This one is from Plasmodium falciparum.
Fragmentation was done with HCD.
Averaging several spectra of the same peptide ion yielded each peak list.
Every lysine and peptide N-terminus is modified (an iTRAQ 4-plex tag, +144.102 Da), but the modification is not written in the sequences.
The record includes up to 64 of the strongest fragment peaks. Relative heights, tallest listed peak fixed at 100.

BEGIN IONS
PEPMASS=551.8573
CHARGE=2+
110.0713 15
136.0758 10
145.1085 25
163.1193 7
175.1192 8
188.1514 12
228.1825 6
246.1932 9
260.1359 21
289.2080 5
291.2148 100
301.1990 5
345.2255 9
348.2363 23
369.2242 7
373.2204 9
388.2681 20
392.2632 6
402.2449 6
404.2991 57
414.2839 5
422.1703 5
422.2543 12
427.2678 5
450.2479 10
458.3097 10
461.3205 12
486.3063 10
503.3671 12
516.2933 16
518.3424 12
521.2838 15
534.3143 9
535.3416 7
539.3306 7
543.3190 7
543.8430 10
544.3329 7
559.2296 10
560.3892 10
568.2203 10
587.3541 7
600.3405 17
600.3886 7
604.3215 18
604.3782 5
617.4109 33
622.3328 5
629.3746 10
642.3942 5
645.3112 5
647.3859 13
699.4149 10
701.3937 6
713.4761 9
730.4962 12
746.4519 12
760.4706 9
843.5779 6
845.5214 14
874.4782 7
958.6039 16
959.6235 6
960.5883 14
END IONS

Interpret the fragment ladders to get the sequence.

The precursor is at m/z 551.8573, its charge is 2+, and its neutral mass is 1101.700 Da.

y series, read from the C-terminus, beginning at water plus a proton (19.018):
y1 291.2148: +272.1970 = K(+144.10)
y2 404.2991: +113.0843 = L/I
y3 503.3671: +99.0680 = V
y4 617.4109: +114.0438 = N
y5 730.4962: +113.0853 = L/I
y6 843.5779: +113.0817 = L/I
Step from the final y ion to the whole peptide (MH+): 259.13 = D with the terminal +144.10

Stepping through the b ions from the N-terminus, beginning from a proton (1.007):
b1 260.1359: +259.1286 = D with the terminal +144.10
b2 373.2204: +113.0845 = L/I
b3 486.3063: +113.0859 = L/I
b5 699.4149: +213.1086 = perhaps G + R, or N + V (order unknown)
Taking water and the last b ion from MH+ leaves 385.28 = perhaps K(+144.10) + L/I (order unknown)

The match is the peptide DIINVIK. Its calculated mass is 1101.700 Da. Caveat: nothing in these steps tells L from I.

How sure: 0.99
Peaks accounted for:
| m/z | ion |
|---|---|
| 291.2148 | y(1) |
| 404.2991 | y(2) |
| 503.3671 | y(3) |
| 617.4109 | y(4) |
| 730.4962 | y(5) |
| 843.5779 | y(6) |
| 260.1359 | b(1) |
| 373.2204 | b(2) |
| 486.3063 | b(3) |
| 699.4149 | b(5) |
| 600.3886 | y(4)-NH3 |
| 345.2255 | a(2) |
| 458.3097 | a(3) |
| 145.1085 | whole tag |